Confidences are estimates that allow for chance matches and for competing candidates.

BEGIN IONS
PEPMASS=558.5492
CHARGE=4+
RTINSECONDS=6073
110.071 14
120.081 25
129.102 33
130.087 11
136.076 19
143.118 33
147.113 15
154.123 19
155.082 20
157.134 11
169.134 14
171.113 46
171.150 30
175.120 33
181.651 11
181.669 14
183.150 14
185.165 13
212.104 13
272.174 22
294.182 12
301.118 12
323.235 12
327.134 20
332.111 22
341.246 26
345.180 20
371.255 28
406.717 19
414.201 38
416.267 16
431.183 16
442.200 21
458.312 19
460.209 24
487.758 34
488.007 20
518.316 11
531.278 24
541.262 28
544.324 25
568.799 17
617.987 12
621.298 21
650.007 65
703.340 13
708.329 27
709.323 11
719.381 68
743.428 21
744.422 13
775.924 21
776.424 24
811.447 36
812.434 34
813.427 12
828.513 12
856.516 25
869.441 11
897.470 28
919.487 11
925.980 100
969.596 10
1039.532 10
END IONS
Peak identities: 110.071 [immonium H], 143.118 [a2], 171.113 [b2], 175.120 [y1], 212.104 [internal PGG], 301.118 [internal GGDA], 327.134 [internal PGGD], 406.717 [y7(2+)], 416.267 [y4], 487.758 [y19(4+)], 488.007 [y19(4+) M+1], 544.324 [y5], 650.007 [y19(3+)], 719.381 [y13(2+)], 775.924 [y14(2+)], 776.424 [y14(2+) M+1], 811.447 [y15(2+)], 812.434 [y7], 897.470 [y17(2+)], 925.980 [y18(2+)]
Assignment: VALPGGDAIGSRPLDMHQAGLR
Conf.: 0.99
Modified residues: none | Chemical formula: C95H159N31O29S | Monoisotopic mass: 2230.1641 Da | Mass error: +1.6 ppm | Bonds covered: 11 of 21 | Neutral mass: 2230.168 Da | Stretches of unproven order: V1-A2, G6-D7, G10-D15, M16-H17, A19-L21

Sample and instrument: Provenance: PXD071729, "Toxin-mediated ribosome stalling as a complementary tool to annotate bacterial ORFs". Sample source (organism): Mycobacterium tuberculosis H37Rv. Proteins were cut into peptides with trypsin. Source instrument: Orbitrap Eclipse.